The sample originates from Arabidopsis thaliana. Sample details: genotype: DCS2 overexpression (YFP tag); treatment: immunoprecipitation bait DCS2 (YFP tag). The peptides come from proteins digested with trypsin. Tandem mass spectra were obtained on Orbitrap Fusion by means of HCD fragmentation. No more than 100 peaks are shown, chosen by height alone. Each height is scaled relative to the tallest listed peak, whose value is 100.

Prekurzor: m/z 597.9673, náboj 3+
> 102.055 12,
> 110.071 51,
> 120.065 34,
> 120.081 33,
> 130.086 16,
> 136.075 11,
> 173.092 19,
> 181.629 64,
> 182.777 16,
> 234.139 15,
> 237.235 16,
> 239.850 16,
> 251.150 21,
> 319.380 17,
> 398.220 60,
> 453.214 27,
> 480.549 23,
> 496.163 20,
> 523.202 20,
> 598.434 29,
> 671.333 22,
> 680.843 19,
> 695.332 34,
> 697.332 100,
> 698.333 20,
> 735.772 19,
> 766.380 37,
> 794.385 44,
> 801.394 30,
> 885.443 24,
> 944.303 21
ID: IFHPSDPLSDLHLEAT, probability 90%
Modified residues: none; Chemical formula: C81H122N20O26; Precursor error: -2.1 ppm; Explained intensity: 60%; Cleavages seen: 7 of 15; Specificity: one end was not made by the enzyme
What each peak is: y1-H2O (102.055); imm(H) (110.071); y1 (120.065); imm(F) (120.081); y2-H2O (173.092); internal-LH (251.150); b3 (398.220); internal-SDLH (453.214); b12-H2O^2+ (671.333); b6 (697.332); b6 isotope (698.333); y14^2+ (766.380); b7 (794.385); b14^2+ (801.394); y8 (885.443)